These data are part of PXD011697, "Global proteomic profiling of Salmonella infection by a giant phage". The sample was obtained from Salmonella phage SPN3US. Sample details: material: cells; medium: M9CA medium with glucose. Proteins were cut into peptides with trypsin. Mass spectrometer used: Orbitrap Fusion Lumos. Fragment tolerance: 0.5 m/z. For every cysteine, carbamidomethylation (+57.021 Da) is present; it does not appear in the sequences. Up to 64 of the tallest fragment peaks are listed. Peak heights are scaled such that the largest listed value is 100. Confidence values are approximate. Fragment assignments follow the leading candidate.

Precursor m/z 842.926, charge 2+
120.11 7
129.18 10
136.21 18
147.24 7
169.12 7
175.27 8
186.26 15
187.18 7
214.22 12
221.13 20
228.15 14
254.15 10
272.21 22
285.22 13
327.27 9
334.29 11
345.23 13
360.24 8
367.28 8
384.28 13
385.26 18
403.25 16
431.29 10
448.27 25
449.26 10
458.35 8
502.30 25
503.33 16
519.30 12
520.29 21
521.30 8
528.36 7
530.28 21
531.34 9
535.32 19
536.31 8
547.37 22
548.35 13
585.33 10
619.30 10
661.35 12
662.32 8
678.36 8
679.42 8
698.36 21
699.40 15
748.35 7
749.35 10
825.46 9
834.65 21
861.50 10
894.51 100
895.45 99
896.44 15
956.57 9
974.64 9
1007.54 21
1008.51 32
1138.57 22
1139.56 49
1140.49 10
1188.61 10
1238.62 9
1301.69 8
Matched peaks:
ion	m/z
y1-H2O+	129.18
y1+	147.24
b2+	221.13
b3+	334.29
b4-NH3+	431.29
b4+	448.27
b4+ M+1	449.26
a5+	519.30
b5-NH3+	530.28
b5-NH3+ M+1	531.34
y4+	535.32
y4+ M+1	536.31
b5+	547.37
y10++	619.30
b6-NH3+	661.35
b6+	678.36
y5+	698.36
y7+	894.51
y8+	1007.54
y9+	1138.57
Proposed peptide: YGLNVMIPVYCVEK
Reliability: 0.99
Modifications: only the fixed ones | Taxon: Salmonella phage